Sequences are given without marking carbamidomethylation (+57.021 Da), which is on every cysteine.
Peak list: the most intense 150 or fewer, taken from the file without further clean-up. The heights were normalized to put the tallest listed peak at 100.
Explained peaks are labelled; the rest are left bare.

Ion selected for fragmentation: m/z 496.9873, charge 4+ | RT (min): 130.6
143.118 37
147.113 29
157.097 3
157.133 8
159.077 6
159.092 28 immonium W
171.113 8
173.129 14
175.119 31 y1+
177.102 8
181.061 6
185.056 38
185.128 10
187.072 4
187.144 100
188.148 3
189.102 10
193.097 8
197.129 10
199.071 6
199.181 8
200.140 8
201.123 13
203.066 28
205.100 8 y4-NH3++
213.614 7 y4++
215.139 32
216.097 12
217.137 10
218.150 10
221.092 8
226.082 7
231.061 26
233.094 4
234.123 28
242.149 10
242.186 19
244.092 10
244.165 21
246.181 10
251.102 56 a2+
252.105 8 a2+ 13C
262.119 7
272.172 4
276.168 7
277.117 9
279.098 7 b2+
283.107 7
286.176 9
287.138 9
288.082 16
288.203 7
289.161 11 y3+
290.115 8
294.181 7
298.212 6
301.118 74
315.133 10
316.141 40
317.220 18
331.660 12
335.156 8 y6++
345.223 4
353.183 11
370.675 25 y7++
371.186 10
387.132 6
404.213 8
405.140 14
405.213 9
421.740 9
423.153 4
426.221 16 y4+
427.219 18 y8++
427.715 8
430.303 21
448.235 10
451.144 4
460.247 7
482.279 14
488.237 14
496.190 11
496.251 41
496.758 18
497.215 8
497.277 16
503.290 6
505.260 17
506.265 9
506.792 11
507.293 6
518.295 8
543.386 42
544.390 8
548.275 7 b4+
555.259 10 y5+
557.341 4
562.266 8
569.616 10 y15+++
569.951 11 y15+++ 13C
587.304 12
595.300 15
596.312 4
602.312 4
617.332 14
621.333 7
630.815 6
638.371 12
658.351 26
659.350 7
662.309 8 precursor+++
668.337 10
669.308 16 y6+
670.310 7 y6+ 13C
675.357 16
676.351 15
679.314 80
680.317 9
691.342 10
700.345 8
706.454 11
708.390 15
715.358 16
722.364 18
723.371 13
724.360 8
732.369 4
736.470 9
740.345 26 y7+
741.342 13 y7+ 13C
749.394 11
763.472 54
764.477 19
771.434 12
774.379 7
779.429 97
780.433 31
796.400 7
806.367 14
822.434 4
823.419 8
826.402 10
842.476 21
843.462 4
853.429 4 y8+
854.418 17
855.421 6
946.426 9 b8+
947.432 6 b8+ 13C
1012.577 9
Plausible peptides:
1. DYLRPDGEWLANEHGGR [very strong]
PTMs: none; Elemental formula: C86H125N27O28; Theoretical neutral mass: 1983.9187 Da; Matched intensity: 16%; Bonds covered: 10 of 16; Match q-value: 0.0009; Order not shown by the fragments: D1-Y2, L3-R4, P5-E8

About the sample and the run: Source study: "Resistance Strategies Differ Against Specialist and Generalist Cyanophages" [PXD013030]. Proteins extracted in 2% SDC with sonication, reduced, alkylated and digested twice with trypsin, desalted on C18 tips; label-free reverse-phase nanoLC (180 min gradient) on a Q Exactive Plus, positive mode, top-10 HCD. Proteins were subjected to digestion with trypsin. Fragmentation was carried out by HCD.